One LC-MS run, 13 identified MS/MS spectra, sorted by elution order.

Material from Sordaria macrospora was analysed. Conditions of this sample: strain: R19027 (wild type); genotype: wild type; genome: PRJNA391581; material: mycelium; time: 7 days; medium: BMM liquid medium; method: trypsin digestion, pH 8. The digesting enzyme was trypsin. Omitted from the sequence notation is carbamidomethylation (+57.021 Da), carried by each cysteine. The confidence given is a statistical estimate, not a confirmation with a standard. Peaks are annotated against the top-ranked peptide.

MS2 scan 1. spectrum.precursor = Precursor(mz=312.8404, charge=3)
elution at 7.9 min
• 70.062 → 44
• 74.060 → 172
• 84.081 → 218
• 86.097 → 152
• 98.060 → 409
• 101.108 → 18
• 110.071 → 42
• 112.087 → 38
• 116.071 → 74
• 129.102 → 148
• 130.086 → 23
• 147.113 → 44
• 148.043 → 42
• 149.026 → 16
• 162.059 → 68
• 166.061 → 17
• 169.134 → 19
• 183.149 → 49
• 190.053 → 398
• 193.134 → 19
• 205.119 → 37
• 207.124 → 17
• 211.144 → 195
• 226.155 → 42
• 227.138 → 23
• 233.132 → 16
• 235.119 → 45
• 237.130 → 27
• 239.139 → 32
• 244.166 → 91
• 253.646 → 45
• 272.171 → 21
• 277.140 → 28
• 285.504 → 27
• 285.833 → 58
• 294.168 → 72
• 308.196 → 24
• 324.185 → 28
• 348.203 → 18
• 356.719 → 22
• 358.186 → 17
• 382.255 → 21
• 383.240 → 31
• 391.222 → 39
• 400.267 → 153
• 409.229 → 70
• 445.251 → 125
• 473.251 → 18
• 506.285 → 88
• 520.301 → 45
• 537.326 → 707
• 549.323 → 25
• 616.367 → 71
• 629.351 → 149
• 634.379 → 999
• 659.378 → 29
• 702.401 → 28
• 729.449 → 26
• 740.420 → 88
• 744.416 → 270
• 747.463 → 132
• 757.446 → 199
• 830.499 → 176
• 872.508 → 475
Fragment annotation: y1 147.113, y1(2+) 74.060, y2 244.166, y3 400.267, y4 537.326, y5 634.379, y6 747.463, b1 190.053, y1-H2O 129.102, y1-NH3 130.086, y2-H2O 226.155, y2-NH3 227.138, y3-H2O 382.255, y3-NH3 383.240, y4-NH3 520.301, b2-CH4SO 239.139, b4-CH4SO 473.251, b5-CH4SO 629.351, a1 162.059, int(LP-CO) 183.149, int(PH-CO) 207.124, int(LP) 211.144, int(PH) 235.119, int(HR) 294.168, int(LPH) 348.203, int(PHR) 391.222, imm K-NH3 84.081, imm L/I 86.097, imm K 101.108, imm H 110.071, imm R-NH3 112.087
Matches:
1. (+42.01)-M(+15.99)LPHRPK (99%)
Intensity explained: 61%

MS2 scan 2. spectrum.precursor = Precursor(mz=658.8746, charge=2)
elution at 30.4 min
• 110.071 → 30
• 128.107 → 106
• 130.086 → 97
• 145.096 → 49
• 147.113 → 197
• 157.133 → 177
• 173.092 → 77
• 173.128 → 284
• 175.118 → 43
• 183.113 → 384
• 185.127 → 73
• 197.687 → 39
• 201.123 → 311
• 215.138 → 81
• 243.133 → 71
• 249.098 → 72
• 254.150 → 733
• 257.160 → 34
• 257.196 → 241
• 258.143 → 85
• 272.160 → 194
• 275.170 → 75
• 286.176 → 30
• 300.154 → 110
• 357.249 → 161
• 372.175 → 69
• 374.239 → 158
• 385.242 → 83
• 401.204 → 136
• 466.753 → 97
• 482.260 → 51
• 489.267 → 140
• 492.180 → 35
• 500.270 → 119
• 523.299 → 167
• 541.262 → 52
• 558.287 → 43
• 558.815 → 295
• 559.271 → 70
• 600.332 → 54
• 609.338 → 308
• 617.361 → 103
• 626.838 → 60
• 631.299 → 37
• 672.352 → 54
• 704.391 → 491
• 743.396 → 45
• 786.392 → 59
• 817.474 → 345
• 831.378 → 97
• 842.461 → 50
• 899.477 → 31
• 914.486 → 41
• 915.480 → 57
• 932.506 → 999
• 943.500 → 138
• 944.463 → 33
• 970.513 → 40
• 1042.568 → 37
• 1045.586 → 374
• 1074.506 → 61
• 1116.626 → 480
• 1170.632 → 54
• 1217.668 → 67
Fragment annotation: y1 147.113, y2 275.170, y3 374.239, y4 489.267, y5 617.361, y6 704.391, y7 817.474, y8 932.506, y8(2+) 466.753, y9 1045.586, y9(2+) 523.299, y10 1116.626, y10(2+) 558.815, y11 1217.668, y11(2+) 609.338, b2 201.123, b3 272.160, b4 385.242, b5 500.270, b9 943.500, b10 1042.568, b11 1170.632, y1-NH3 130.086, y2-H2O 257.160, y2-NH3 258.143, y5-NH3 600.332, y8-H2O 914.486, y8-NH3 915.480, b2-H2O 183.113, b3-H2O 254.150, b5-H2O 482.260, a2 173.128, a4 357.249, int(TA-CO) 145.096, int(AI-CO) 157.133, int(TA) 173.092, int(AI) 185.127, int(TAI) 286.176, int(AID) 300.154, int(TAID) 401.204
Matches:
1. VTAIDISKDVQK (99%)
Intensity explained: 84%
Probably co-isolated: LEELAETEPER, charge 2, m/z 658.32; its peaks: y1 175.118, b2 243.133, b3 372.175, y5 631.299, y7 831.378, y8 944.463

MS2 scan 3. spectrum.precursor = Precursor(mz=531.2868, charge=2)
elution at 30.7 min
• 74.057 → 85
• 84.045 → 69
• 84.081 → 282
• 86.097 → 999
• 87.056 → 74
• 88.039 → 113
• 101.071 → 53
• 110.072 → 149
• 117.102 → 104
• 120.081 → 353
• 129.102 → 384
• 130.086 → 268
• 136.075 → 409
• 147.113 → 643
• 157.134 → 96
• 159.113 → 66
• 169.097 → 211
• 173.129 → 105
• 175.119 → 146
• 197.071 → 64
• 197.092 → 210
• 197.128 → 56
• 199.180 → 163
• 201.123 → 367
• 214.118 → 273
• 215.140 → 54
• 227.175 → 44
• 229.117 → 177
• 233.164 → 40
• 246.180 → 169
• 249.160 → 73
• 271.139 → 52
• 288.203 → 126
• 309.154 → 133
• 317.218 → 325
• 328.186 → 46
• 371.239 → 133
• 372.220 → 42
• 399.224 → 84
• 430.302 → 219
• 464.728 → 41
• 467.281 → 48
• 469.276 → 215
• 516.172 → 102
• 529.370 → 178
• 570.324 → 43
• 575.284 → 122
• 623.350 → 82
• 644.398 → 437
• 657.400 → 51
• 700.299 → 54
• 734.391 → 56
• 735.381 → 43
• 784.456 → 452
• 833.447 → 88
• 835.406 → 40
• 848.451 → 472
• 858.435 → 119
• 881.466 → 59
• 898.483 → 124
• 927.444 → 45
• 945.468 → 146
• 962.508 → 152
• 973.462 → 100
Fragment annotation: y1 147.113, y2 246.180, y3 317.218, y4 430.302, y5 529.370, y6 644.398, y8 848.451, b2 214.118, b3 271.139, y1-H2O 129.102, y1-NH3 130.086, y8-CH4SO 784.456, y9-NH3 945.468, b2-NH3 197.092, b5-NH3 516.172, int(DVL) 328.186, int(DVLA) 399.224, imm K-NH3 84.081, imm L/I 86.097, imm N 87.056, imm D 88.039
Matches:
1. VNGM(+15.99)DVLAVK (99%)
Intensity explained: 55%

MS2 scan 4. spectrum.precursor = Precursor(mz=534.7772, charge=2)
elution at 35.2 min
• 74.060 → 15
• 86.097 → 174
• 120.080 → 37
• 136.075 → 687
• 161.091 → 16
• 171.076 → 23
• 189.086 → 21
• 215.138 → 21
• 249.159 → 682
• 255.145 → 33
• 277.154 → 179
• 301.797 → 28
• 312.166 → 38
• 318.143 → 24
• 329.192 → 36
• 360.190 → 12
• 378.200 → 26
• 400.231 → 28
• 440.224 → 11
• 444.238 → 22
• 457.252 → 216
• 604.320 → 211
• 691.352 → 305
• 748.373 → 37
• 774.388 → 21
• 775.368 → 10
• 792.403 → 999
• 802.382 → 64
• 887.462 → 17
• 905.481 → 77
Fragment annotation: y3 329.192, y4 400.231, y5 457.252, y6 604.320, y7 691.352, y8 792.403, y9 905.481, b2 277.154, b3 378.200, y2-NH3 255.145, y3-NH3 312.166, y5-NH3 440.224, y8-H2O 774.388, y8-NH3 775.368, y9-H2O 887.462, y9-H2O(2+) 444.238, b3-H2O 360.190, a2 249.159, int(TS-CO) 161.091, int(TS-H2O) 171.076, int(TS) 189.086, int(LT) 215.138, imm T 74.060, imm L/I 86.097, imm F 120.080, imm Y 136.075
Matches:
1. YLTSFGAGPR (99%)
Intensity explained: 96%

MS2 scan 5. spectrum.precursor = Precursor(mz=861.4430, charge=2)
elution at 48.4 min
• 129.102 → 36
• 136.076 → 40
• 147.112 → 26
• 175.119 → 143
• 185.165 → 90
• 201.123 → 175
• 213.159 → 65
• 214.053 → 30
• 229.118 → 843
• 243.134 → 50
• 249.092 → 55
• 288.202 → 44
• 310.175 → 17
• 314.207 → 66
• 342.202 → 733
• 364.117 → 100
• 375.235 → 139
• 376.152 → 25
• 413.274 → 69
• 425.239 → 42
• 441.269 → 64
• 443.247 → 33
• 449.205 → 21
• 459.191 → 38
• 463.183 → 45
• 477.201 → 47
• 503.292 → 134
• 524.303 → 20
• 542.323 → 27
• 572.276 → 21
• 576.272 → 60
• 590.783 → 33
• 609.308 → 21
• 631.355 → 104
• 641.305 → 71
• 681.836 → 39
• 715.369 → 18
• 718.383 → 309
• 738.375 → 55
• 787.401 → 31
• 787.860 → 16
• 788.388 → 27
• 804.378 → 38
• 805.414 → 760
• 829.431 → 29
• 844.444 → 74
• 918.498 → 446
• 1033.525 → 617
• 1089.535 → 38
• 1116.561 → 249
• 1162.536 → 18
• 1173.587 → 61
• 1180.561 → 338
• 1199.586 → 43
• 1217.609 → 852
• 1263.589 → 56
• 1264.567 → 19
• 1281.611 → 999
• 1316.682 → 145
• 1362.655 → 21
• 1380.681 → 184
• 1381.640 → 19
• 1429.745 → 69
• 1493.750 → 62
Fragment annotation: y1 175.119, y2 288.202, y3 375.235, y4 503.292, y5 631.355, y6 718.383, y7 805.414, y8 918.498, y9 1033.525, y10 1180.561, y10(2+) 590.783, y11 1281.611, y11(2+) 641.305, y12 1380.681, y13 1493.750, b2 229.118, b3 342.202, b4 441.269, b5 542.323, b7 804.378, y7-H2O 787.401, y7-NH3 788.388, y10-CH4SO 1116.561, y11-CH4SO 1217.609, y11-H2O 1263.589, y11-CH4SO(2+) 609.308, y12-CH4SO 1316.682, y12-H2O 1362.655, y12-H2O(2+) 681.836, y13-H2O(2+) 738.375, b5-H2O 524.303, a2 201.123, a3 314.207, a4 413.274, int(LV-CO) 185.165, int(LV) 213.159, int(EL) 243.134, int(TM(+15.99)) 249.092, int(TM(+15.99)D) 364.117, int(M(+15.99)DL) 376.152, int(ELVT) 443.247, int(VTM(+15.99)D) 463.183, int(TM(+15.99)DL) 477.201
Matches:
1. VELVTM(+15.99)DLSSQQSIR (99%)
Intensity explained: 92%

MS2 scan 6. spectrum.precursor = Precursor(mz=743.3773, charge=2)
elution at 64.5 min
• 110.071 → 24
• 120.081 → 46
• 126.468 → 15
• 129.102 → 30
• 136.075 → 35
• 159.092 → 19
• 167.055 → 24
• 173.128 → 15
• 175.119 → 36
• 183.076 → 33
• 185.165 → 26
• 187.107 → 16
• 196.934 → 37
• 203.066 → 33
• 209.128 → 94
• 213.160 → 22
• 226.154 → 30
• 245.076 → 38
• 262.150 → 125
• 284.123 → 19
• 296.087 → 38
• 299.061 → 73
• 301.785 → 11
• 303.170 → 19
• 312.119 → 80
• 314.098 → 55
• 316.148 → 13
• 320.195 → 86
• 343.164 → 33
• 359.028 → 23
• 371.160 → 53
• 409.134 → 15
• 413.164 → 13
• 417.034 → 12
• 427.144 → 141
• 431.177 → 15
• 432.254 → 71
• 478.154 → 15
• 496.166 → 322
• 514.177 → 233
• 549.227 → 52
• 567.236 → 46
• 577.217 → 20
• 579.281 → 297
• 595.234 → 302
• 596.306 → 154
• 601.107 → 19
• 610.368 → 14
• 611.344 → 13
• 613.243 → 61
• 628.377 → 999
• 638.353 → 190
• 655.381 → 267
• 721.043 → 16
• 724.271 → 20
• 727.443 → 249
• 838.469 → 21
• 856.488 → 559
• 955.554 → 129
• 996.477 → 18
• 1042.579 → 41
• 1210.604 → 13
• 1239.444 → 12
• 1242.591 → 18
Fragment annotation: y1 175.119, y2 262.150, y4 432.254, y6 628.377, y7 727.443, y8 856.488, y9 955.554, y10 1042.579, y6-H2O 610.368, y6-NH3 611.344, y8-H2O 838.469, b2-NH3 183.076, b3-NH3 312.119, b4-NH3 427.144, b5-NH3 514.177, b6-NH3 613.243, int(SV) 187.107, int(DS) 203.066, int(ED) 245.076, int(SVE) 316.148, int(EDSV) 431.177
Matches:
1. QAEDSVEVPVGISR (90%)
Intensity explained: 52%

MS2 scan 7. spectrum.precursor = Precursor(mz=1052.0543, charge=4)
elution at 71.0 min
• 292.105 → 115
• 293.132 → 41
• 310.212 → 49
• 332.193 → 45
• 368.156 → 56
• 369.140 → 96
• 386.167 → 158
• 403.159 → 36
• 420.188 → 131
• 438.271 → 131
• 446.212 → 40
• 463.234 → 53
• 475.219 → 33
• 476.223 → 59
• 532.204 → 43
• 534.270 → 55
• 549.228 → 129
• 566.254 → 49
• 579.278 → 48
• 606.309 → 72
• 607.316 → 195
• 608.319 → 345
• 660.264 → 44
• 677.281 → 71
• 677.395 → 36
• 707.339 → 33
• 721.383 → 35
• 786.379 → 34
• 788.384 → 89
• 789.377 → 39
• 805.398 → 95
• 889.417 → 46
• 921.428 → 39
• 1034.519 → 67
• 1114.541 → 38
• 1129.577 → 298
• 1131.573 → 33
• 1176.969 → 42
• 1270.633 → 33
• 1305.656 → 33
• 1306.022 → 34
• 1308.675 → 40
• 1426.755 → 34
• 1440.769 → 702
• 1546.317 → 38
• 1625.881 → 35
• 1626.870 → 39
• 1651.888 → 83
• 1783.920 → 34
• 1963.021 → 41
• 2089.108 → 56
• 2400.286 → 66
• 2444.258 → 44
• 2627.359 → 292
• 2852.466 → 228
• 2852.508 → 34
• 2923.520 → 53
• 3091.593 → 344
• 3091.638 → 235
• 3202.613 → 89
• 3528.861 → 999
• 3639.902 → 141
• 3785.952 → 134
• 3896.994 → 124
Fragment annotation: y3 332.193, y4 463.234, y5 534.270, y10 1129.577, y13 1440.769, y15 1625.881, y17 1783.920, y26 2627.359, y28 2852.508, y28(2+) 1426.755, y29 2923.520, y31 3091.638, y31(2+) 1546.317, y35 3528.861, y35(3+) 1176.969, y37 3785.952, b3 420.188, b4 549.228, b5 677.281, b9 1114.541, y4-NH3 446.212, y26-NH3(2+) 1305.656, y32-NH3 3202.613, y36-NH3 3639.902, y38-NH3 3896.994, b3-NH3 403.159, b4-NH3 532.204, b5-NH3 660.264, int(PIV) 310.212, int(QQE-H2O) 368.156, int(QQE) 386.167, int(QPIV) 438.271
Matches:
1. YQQEQPIVQPAAPKPSPFSSGIASAGKPTIPAWQLAMANK (90%)
Intensity explained: 63%

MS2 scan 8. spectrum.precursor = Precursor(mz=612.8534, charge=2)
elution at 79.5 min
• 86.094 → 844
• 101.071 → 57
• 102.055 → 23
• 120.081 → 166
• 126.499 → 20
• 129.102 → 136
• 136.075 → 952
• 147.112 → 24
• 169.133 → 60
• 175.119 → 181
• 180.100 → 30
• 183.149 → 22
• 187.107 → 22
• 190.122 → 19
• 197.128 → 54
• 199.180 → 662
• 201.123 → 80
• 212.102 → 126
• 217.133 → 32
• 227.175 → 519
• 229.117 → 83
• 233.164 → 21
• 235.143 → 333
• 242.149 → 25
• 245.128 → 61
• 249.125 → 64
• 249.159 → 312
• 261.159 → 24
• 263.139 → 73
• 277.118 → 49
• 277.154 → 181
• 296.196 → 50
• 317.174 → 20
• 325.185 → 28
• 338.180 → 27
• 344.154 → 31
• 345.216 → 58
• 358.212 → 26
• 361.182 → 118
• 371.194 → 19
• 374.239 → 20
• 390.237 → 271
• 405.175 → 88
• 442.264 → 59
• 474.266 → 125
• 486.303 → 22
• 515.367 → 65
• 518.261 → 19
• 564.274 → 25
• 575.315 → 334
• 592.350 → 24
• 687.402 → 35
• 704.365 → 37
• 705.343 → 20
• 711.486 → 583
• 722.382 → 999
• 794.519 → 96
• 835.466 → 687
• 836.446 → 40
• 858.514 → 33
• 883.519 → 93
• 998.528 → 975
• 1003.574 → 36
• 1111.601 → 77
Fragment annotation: y1 175.119, y3 361.182, y4 474.266, y5 575.315, y6 722.382, y7 835.466, y8 998.528, b2 227.175, b3 390.237, y3-NH3 344.154, y6-H2O 704.365, a2 199.180, int(LF-CO) 233.164, int(FT) 249.125, int(LY-CO) 249.159, int(LF) 261.159, int(LY) 277.154, imm E 102.055, imm F 120.081, imm Y 136.075
Matches:
1. LLYLFTLGER (99%)
Intensity explained: 64%

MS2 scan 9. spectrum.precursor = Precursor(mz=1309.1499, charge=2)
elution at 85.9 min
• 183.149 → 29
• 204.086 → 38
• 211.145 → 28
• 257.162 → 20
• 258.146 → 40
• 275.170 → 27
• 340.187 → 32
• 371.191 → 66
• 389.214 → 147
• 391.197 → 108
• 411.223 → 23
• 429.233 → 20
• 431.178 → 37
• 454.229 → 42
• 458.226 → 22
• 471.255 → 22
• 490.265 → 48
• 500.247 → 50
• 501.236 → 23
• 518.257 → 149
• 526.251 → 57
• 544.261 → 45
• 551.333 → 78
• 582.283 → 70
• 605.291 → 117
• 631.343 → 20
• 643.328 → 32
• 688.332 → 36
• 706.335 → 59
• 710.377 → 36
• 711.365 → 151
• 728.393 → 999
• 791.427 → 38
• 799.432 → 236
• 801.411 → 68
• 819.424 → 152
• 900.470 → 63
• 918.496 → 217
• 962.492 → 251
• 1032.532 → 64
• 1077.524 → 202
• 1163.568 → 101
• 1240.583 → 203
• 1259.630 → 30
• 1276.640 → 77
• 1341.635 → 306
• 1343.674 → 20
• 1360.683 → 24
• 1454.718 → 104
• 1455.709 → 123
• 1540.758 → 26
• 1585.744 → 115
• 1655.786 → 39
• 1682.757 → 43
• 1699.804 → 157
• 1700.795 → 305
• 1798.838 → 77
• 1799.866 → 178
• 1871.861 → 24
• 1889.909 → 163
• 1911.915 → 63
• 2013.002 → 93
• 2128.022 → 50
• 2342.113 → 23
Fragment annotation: y2 275.170, y3 389.214, y4 518.257, y5 631.343, y6 728.393, y7 799.432, y8 962.492, y9 1077.524, y10 1240.583, y11 1341.635, y12 1454.718, y13 1585.744, y14 1699.804, y15 1798.838, y16 1911.915, y17 2013.002, y18 2128.022, y20 2342.113, b3 391.197, b4 490.265, b5 605.291, b6 706.335, b7 819.424, b8 918.496, b9 1032.532, b10 1163.568, b11 1276.640, b13 1540.758, b14 1655.786, b16 1889.909, y2-H2O 257.162, y2-NH3 258.146, y4-H2O 500.247, y4-NH3 501.236, y6-H2O 710.377, y6-NH3 711.365, y14-NH3 1682.757, b6-H2O 688.332, b7-H2O 801.411, b8-H2O 900.470, b11-NH3 1259.630, b12-NH3 1360.683, b16-H2O 1871.861, a7 791.427, int(PI-CO) 183.149, int(PI) 211.145, int(PIE) 340.187, int(APIE) 411.223, int(VDTL) 429.233, int(DVDT) 431.178, int(PIEN) 454.229, int(KDVD) 458.226, int(PIENQ) 582.283, y12 isotope 1455.709, y14 isotope 1700.795
Matches:
1. FKDVDTLVNMLTYDYAPIENQK (99%)
Intensity explained: 92%

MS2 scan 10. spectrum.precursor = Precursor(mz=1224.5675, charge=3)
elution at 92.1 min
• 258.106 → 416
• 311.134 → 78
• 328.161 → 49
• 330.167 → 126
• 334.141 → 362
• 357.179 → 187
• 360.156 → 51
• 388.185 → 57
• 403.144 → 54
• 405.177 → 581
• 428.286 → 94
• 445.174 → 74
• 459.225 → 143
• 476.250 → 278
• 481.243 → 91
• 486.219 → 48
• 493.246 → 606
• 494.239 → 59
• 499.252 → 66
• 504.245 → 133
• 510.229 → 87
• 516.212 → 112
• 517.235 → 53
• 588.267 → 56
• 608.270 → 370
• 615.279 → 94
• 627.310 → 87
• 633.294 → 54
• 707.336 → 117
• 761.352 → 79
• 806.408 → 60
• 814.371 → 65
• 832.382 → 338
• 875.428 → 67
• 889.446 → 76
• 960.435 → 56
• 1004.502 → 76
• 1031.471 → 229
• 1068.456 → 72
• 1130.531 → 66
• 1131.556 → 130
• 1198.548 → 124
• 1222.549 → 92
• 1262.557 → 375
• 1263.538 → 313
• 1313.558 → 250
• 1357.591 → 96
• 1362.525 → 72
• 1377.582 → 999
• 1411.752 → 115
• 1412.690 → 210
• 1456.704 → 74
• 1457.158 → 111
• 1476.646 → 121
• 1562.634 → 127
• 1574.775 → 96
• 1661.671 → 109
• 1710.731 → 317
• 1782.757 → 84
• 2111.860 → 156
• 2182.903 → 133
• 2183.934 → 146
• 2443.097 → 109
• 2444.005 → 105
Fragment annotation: y5 493.246, y6 608.270, y7 707.336, y8 806.408, y10 1068.456, y12 1262.557, y20 2111.860, y21 2182.903, y23 2443.097, b3 334.141, b4 405.177, b5 504.245, b6 633.294, b7 761.352, b8 832.382, b9 960.435, b10 1031.471, b11 1130.531, y9-CH4SO 889.446, y12-CH4SO 1198.548, b6-H2O 615.279, b8-H2O 814.371, a5 476.250, int(GEA) 258.106, int(QAQ) 328.161, int(VEQ) 357.179, int(ASDE) 403.144
Matches:
1. FGEAVEQAQAVVFLASDEASFVNGHDM(+15.99)VVDGGMTK (99%)
Intensity explained: 51%

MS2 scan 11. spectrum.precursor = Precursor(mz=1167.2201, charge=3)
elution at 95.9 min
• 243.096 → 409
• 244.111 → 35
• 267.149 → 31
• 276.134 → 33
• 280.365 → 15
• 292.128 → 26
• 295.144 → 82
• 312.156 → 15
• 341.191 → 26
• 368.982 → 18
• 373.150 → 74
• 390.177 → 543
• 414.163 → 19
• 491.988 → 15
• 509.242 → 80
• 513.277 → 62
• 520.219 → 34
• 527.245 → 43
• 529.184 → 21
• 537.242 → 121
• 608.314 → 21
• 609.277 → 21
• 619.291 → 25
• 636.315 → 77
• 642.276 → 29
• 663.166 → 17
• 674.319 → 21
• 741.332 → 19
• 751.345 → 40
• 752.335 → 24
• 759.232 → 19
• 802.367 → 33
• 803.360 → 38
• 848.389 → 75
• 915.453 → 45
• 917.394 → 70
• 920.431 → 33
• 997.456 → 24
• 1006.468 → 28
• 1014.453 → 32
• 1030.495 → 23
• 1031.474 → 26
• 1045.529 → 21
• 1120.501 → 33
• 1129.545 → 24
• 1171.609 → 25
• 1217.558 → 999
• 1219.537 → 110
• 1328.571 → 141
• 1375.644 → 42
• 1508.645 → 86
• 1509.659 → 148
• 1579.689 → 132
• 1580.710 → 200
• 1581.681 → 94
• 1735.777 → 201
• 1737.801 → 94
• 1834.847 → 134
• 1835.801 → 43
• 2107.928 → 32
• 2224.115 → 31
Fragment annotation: y3 341.191, y5 513.277, y10 1006.468, y12 1120.501, y13 1217.558, y13(2+) 609.277, y16 1579.689, y18 1735.777, y19 1834.847, b3 390.177, b4 537.242, b5 636.315, b6 751.345, b7 848.389, y14-NH3 1328.571, b3-NH3 373.150, b4-NH3 520.219, b5-NH3 619.291, a5 608.314, int(FF-CO) 267.149, int(QF) 276.134, int(YQ) 292.128, int(FF) 295.144, int(VDP) 312.156, int(PSDN) 414.163, int(PSDNI) 527.245
Matches:
1. NQFFVDPSDNIFQIVGVAYQPGGSAGYDATHGK (90%)
Intensity explained: 60%

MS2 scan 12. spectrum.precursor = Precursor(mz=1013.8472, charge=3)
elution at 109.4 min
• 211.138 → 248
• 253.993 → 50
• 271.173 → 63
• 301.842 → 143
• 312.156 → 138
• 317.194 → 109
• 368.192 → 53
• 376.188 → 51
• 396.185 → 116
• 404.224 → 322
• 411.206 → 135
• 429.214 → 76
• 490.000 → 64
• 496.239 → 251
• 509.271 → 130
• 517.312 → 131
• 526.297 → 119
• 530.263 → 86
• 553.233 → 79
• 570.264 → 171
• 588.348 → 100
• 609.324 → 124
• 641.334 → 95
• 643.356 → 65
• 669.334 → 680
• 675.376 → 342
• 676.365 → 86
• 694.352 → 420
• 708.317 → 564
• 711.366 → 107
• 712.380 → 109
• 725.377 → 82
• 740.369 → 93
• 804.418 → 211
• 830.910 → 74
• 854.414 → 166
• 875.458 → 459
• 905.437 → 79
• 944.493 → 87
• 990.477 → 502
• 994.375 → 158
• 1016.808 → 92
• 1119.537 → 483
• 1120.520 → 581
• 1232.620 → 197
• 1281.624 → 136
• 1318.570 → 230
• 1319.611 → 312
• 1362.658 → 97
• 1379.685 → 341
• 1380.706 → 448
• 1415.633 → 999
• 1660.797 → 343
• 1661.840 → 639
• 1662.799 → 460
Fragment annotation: y3 317.194, y4 404.224, y5 517.312, y6 588.348, y7 675.376, y8 804.418, y9 875.458, y10 990.477, y11 1119.537, y12 1232.620, y16 1660.797, y16(2+) 830.910, b6 526.297, b9 711.366, b16 1379.685, b5-NH3 396.185, b6-NH3 509.271, b9-NH3 694.352, b12-H2O 944.493, b16-NH3 1362.658, int(GNVP) 368.192, int(PLMS) 429.214, int(PGPFGN) 570.264
Matches:
1. GAGLNIGGAPGPFGNVPLMSLEDAESALSAAR (90%)
Intensity explained: 40%

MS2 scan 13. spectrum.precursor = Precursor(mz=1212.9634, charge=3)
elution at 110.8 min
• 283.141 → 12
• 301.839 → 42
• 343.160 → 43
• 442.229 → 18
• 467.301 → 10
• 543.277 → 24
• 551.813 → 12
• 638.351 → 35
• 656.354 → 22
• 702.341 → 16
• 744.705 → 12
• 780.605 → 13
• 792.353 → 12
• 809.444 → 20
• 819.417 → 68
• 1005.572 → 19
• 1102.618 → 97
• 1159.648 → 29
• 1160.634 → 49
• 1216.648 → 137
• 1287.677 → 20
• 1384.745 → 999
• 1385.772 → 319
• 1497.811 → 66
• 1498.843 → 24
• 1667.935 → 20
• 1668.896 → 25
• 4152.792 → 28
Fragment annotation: y7 809.444, y9 1005.572, y10 1102.618, y10(2+) 551.813, y11 1159.648, y12 1216.648, y13 1287.677, y14 1384.745, y15 1497.811, y17 1667.935, b4 343.160, b5 442.229, b6 543.277, b7 656.354, b8 819.417, b7-H2O 638.351
Matches:
1. DVGAVTLYSTTGEDQYGLVGILPAGGPPVTTAVYVR (90%)
Intensity explained: 74%